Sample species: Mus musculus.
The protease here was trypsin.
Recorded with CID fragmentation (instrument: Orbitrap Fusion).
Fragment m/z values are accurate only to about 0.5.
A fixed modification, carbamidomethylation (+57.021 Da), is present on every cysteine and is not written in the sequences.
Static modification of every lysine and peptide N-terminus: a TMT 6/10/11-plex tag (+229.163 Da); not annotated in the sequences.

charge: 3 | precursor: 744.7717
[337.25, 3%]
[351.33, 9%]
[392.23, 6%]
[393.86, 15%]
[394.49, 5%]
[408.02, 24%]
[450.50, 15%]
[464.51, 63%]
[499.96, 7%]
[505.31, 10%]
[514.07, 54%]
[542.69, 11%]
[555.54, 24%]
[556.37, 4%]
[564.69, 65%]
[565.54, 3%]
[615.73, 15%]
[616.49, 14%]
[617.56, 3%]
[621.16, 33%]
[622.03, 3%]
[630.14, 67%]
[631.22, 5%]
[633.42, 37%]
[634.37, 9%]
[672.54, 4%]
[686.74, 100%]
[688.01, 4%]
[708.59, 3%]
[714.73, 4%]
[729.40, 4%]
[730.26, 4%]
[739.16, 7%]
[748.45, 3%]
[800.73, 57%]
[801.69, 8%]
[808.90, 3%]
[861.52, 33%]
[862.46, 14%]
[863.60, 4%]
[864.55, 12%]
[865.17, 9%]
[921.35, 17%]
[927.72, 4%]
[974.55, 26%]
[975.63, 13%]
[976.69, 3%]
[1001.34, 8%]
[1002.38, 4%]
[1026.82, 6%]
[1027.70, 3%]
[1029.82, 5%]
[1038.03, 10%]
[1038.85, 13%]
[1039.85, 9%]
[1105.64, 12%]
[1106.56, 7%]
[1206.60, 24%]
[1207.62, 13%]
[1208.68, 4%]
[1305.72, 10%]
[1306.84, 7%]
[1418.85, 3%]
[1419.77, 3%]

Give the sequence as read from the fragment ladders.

From precursor m/z 744.7717 and charge 3+, the neutral mass comes to 2231.293 Da.

y series (read from the C-terminus; start 19.018, water plus a proton):
y 392.23: +373.21 = a gap that this step does not resolve
y 505.31: +113.08 = L/I
y 633.42: +128.11 = Q
y 748.45: +115.03 = D
y 861.52: +113.07 = L/I
y 974.55: +113.03 = L/I
y 1105.64: +131.09 = M
y 1206.60: +100.96 = T
y 1305.72: +99.12 = V
y 1418.85: +113.13 = L/I
From: last y ion; to: whole peptide (MH+); difference: 813.45 = a gap that this step does not resolve

Beginning at a proton (1.007), read the b ions from the N-terminus:
b 927.72: +926.71 = a gap that this step does not resolve
b 1026.82: +99.10 = V

That gives <813.45>LVTMLLDQL<373.21>; these steps do not settle the rest. Read L as L or I.

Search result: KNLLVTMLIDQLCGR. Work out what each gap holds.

[+229.1629]-K[+229.1629]NL weighs 813.548, for the gap of 813.45.
C[+57.0215]GR weighs 373.153, for the gap of 373.21.
Total: 2231.290 Da calculated, 2231.293 Da from the precursor.

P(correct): 0.99
Matched peaks: b8²⁺ at 686.74 | b7²⁺ at 630.14 | b6²⁺ at 564.69 | b4²⁺ at 464.51 | b10²⁺ at 800.73 | b5²⁺ at 514.07 | y5 at 633.42 | y7 at 861.52 | b7-H2O²⁺ at 621.16 | y8 at 974.55 | b3²⁺ at 408.02 | y10 at 1206.60 | b12²⁺ at 921.35 | y7+i at 862.46 | y8+i at 975.63 | y10+i at 1207.62 | y9 at 1105.64 | b11²⁺ at 864.55 | y11 at 1305.72 | y4 at 505.31 | y5+i at 634.37 | b2²⁺ at 351.33 | b13²⁺ at 1001.34 | y11+i at 1306.84 | y9+i at 1106.56 | y3 at 392.23 | b5 at 1026.82 | b14²⁺ at 1029.82 | b4 at 927.72 | b5+i at 1027.70 | y6 at 748.45 | y12 at 1418.85 | y12+i at 1419.77